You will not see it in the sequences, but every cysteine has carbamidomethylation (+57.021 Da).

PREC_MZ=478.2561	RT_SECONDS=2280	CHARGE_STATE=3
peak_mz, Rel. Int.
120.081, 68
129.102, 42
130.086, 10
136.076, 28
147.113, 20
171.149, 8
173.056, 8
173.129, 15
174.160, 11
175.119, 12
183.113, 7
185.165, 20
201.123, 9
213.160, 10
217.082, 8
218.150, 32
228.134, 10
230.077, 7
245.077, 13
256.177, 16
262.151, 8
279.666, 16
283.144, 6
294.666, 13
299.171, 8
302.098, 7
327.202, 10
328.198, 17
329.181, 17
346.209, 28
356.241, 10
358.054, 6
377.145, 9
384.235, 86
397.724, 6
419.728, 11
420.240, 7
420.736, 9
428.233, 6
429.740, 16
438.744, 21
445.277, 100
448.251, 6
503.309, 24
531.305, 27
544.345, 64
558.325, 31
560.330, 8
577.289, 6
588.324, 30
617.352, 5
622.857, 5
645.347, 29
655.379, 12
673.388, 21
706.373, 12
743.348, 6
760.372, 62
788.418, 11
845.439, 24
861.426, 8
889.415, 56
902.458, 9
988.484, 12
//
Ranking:
- RVQFGGDEVVQAK - firm, 99%
Mods: none | Elemental formula: C62H101N19O20 | Monoisotopic mass: 1431.7470 Da | Precursor error: -0.4 ppm | Explained intensity: 77% | Backbone bonds with an ion: 11 of 12 | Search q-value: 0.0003 | Observed mass: 1431.746 Da
Identified fragments: b2-NH3^2+ 120.081; y1-H2O 129.102; y1-NH3 130.086; y1 147.113; int. GD 173.056; y2-NH3 201.123; int. DE-CO 217.082; y2 218.150; int. VQ 228.134; int. GGD 230.077; int. DE 245.077; b2 256.177; b5^2+ 294.666; int. VQA 299.171; int. GDE 302.098; int. VVQ 327.202; y3-H2O 328.198; y3-NH3 329.181; y3 346.209; a3 356.241; int. FGGD 377.145; b3 384.235; y4 445.277; a4 503.309; b4 531.305; y5 544.345; a5 560.330; b5 588.324; a6 617.352; b6 645.347; y6-H2O 655.379; y6 673.388; b7-NH3 743.348; b7 760.372; y7 788.418; y8 845.439; a8 861.426; b8 889.415; y9 902.458; b9 988.484

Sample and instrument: Sample species: Candida albicans. Proteomic identification of proteins carried by extracellular vesicles isolated from 48-h biofilms of Candida albicans, used to study the vesicles' roles in caspofungin tolerance, biofilm detachment and proteolytic activity. The deposited run covers vesicles from strain SC5314. Experimental condition: strain: SC5314; material: biofilm-derived extracellular vesicles; medium: RPMI 1640 with HEPES; time: 48 h biofilm growth. The proteins underwent trypsin digestion. Instrument: Q Exactive HF.